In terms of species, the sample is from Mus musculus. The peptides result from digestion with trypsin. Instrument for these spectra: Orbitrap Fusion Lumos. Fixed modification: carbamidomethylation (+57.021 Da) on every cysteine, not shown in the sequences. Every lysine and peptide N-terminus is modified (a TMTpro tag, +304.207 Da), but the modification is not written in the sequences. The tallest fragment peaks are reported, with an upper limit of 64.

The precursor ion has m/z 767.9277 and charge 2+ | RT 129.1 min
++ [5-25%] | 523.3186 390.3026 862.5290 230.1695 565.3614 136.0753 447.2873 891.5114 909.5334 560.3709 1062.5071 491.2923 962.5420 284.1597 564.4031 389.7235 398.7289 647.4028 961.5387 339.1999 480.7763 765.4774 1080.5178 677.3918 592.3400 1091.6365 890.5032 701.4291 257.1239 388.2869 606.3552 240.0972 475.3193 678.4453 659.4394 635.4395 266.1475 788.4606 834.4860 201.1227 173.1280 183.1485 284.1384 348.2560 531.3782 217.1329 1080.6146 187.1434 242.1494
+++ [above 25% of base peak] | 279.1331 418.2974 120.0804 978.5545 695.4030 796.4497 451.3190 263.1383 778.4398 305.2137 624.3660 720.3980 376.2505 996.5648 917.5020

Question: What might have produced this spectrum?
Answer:
  AFTATLSLFPY, 0.99

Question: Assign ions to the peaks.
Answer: 279.1331 [y2], 120.0804 [immonium F], 978.5545 [b7-H2O], 695.4030 [b4], 796.4497 [b5], 778.4398 [b5-H2O], 305.2137 [tag ion], 624.3660 [b3], 376.2505 [b1], 996.5648 [b7], 523.3186 [b2], 136.0753 [immonium Y], 909.5334 [b6], 677.3918 [b4-H2O], 1091.6365 [b8-H2O], 606.3552 [b3-H2O], 201.1227 [LS internal], 173.1280 [LS-CO internal], 348.2560 [a1]

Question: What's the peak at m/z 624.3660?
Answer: The peak at m/z 624.3660 belongs to b3, i.e. the first 3 residues (AFT), charge 1+.

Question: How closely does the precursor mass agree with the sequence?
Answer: m/z (calc) = 767.9275; error = +0.3 ppm.

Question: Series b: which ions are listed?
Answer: b1, b2, b3, b4, b5, b6 and b7.